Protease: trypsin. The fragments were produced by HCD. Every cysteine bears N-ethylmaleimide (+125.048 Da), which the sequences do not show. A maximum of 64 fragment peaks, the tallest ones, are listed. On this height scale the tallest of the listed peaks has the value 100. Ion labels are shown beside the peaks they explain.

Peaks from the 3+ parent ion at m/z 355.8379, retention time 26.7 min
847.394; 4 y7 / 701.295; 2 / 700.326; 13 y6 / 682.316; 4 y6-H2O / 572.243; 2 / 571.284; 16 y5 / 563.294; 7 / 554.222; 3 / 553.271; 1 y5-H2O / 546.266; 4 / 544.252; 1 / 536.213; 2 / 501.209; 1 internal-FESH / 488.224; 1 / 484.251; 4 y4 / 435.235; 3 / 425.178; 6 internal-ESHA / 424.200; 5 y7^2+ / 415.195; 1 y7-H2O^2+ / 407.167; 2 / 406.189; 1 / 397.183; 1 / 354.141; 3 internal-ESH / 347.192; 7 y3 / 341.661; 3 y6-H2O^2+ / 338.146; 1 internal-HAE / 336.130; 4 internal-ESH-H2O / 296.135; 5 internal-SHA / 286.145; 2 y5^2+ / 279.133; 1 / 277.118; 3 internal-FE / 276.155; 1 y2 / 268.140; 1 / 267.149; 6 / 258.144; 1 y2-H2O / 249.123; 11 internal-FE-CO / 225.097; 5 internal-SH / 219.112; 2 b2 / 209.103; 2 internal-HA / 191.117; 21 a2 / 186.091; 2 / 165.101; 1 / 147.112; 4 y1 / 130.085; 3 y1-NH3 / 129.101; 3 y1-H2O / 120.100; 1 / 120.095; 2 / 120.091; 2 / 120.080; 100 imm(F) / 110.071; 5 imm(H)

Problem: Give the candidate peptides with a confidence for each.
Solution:
- AFFESHAEK | 99%